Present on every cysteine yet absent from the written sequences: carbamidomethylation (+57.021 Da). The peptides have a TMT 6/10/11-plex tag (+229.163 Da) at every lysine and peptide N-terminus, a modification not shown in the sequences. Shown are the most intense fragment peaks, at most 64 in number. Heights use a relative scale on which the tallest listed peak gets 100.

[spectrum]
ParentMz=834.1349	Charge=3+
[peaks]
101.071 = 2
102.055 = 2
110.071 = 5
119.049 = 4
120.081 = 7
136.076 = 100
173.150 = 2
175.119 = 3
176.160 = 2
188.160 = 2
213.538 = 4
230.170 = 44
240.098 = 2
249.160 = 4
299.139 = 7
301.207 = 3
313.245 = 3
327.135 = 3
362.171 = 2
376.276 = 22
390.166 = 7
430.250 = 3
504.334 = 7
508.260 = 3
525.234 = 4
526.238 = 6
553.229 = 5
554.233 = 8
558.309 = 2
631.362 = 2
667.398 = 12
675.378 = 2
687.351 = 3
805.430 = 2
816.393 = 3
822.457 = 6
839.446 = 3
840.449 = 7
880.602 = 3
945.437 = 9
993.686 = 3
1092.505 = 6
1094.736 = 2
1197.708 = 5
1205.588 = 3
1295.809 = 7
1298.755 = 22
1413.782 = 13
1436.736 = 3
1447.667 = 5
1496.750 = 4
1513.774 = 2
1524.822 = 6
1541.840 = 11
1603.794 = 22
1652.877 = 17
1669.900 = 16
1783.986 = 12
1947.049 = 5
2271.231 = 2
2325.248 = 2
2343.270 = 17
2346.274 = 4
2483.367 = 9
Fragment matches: [(230.170, "tag ion"), (376.276, "y1"), (945.437, "b6"), (120.081, "imm. F"), (1295.809, "y7"), (1092.505, "b7"), (993.686, "y4"), (687.351, "b4"), (880.602, "y3"), (430.250, "b2"), (816.393, "b5"), (301.207, "b1"), (1205.588, "b8"), (101.071, "imm. Q"), (1094.736, "y5"), (558.309, "b3"), (102.055, "imm. E")]
Peptide: AEQEEEFISNTLFKK [firm]
Modifications: only the fixed ones | Elemental formula: C105[13C]12H185N22[15N]3O34 | Calculated mass: 2499.3829 Da | Precursor mass error: -0.0 ppm | Matched intensity: 24% | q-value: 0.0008 | Source protein: Coiled-coil domain-containing protein 6 (CCDC6, Q16204) | Protein positions: 105-119 | Organism: Homo sapiens | Neutral mass: 2499.383 Da

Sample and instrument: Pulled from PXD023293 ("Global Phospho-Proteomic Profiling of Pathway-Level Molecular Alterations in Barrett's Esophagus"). The specimen is from Homo sapiens. The sample: material: esophageal biopsy; multiplexed: Barrett's esophagus, paired adjacent normal and non-Barrett's control biopsies. Peptides were produced with trypsin as the protease. Instrument: Q Exactive HF-X. Note that fragments of known charge are reported as if singly charged.